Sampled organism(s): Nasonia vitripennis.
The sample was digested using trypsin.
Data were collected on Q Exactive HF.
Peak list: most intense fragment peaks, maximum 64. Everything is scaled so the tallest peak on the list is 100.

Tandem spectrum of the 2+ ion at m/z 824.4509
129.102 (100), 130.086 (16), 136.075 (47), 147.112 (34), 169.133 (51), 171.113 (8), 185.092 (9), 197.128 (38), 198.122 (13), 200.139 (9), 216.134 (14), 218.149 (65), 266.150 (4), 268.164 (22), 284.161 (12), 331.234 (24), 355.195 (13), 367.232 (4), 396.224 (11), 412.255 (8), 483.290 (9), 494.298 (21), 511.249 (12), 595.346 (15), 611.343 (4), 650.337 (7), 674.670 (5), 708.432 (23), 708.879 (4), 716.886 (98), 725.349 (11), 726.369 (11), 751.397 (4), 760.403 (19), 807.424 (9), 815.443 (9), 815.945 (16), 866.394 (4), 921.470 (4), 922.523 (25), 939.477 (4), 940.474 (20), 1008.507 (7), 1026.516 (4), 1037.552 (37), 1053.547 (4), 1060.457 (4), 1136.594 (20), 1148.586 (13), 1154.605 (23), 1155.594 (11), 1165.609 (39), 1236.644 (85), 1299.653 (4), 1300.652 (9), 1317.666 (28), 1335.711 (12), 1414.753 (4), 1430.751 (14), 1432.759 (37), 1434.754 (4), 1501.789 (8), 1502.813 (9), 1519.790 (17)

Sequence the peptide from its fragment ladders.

Charge 2+ and m/z 824.4509 put the neutral mass of the precursor at 1646.887 Da.

From a start of water plus a proton (19.018), the y ions read from the C-terminal end:
y1 147.112: +128.094 = K
y2 218.149: +71.037 = A
y3 331.234: +113.085 = L/I
y4 494.298: +163.064 = Y
y5 595.346: +101.048 = T
y6 708.432: +113.086 = L/I
y8 922.523: +214.091 = a gap that fits D + V (order open)
y9 1037.552: +115.029 = D
y10 1165.609: +128.057 = Q
y11 1236.644: +71.035 = A
y12 1335.711: +99.067 = V
y13 1432.759: +97.048 = P
y14 1519.790: +87.031 = S
The gap from the last y ion to the whole peptide (MH+) is 128.10, which corresponds to K

b series from the N-terminal end, starting value H+ (1.007):
b2 216.134: +215.127 = a gap that fits K + S (order open)
b4 412.255: +196.121 = a gap that fits P + V (order open)
b5 483.290: +71.035 = A
b(n) 940.474: +457.184 = residues left unassigned
b(n) 1053.547: +113.073 = L/I
b(n) 1154.605: +101.058 = T
b(n) 1317.666: +163.061 = Y
b(n) 1430.751: +113.085 = L/I
b(n) 1501.789: +71.038 = A
Last b ion to MH+ minus water: 128.09 = K

What the steps support is KSPVAQD{214.091}LTYLAK; they leave the rest open. L is written for L/I.

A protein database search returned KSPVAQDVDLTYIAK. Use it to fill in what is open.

214.091: VD, 214.095 by calculation
Peptide mass: 1646.888 Da (calculated).

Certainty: 0.99
Assignments: y1-H2O at 129.102; y13²⁺ at 716.886; y11 at 1236.644; y2 at 218.149; int. PV-CO at 169.133; imm. Y at 136.075; y10 at 1165.609; int. PV at 197.128; y13 at 1432.759; y9 at 1037.552; y1 at 147.112; b12 at 1317.666; y8 at 922.523; y3 at 331.234; b11 at 1154.605; y6 at 708.432; int. PVA at 268.164; y4 at 494.298; b11-H2O at 1136.594; b9 at 940.474; y14²⁺ at 760.403; y14 at 1519.790; prec-NH3²⁺ at 815.945; y1-NH3 at 130.086; y5 at 595.346; b2 at 216.134; b13 at 1430.751; y10-NH3 at 1148.586; int. SPVA at 355.195; b2-H2O at 198.122; int. SPV at 284.161; int. PVAQD at 511.249; y12 at 1335.711; int. PVAQ at 396.224; b5 at 483.290; int. SP at 185.092; y2-H2O at 200.139; b12-NH3 at 1300.652; prec-H2O²⁺ at 815.443; b14 at 1501.789; int. VA at 171.113; b4 at 412.255; b12-H2O²⁺ at 650.337; b10 at 1053.547; b14²⁺ at 751.397; b12-H2O at 1299.653; int. SPV-H2O at 266.150; y13-H2O at 1414.753